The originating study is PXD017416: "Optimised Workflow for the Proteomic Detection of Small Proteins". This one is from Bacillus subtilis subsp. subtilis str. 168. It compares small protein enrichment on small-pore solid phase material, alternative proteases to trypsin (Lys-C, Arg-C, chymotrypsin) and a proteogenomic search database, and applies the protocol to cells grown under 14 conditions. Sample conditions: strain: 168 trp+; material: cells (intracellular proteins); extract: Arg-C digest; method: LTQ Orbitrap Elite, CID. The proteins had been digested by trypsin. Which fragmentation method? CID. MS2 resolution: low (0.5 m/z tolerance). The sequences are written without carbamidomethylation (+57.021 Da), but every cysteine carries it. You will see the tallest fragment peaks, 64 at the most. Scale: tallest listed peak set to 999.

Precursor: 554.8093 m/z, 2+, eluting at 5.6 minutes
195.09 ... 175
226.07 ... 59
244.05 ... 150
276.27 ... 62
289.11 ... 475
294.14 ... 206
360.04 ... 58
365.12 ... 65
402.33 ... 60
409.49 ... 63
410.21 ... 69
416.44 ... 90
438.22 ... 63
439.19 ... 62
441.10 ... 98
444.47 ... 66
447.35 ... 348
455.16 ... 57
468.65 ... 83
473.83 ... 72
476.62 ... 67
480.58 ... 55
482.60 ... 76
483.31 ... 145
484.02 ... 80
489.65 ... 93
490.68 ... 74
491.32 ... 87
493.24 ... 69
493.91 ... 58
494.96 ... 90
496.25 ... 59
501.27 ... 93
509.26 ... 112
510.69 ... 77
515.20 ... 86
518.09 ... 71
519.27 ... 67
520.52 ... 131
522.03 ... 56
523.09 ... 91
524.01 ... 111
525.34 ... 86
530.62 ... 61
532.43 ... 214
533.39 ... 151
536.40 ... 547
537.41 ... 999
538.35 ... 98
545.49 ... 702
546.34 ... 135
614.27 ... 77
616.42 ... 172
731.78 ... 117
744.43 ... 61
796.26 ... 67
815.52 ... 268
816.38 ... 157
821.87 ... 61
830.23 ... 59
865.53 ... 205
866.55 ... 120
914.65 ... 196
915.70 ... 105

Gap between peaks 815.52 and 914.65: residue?
The interval measures 99.13 and matches valine (V), residue mass 99.07.

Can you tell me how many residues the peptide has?
11 amino acid residues.

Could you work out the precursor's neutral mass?
The neutral mass is 1107.604 Da, from (m/z − 1.00728) × 2.

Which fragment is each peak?
b2 = 195.09 | y2 = 244.05 | b3-H2O = 276.27 | b3 = 294.14 | b4 = 365.12 | y4 = 416.44 | b5 = 493.24 | y5 = 545.49 | y5 13C = 546.34 | y6 = 616.42 | y7 = 744.43 | y8 = 815.52 | y8 13C = 816.38 | b9 = 865.53 | b9 13C = 866.55 | y9 = 914.65 | y9 13C = 915.70

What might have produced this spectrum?
GHVAKAETAPK, 0.99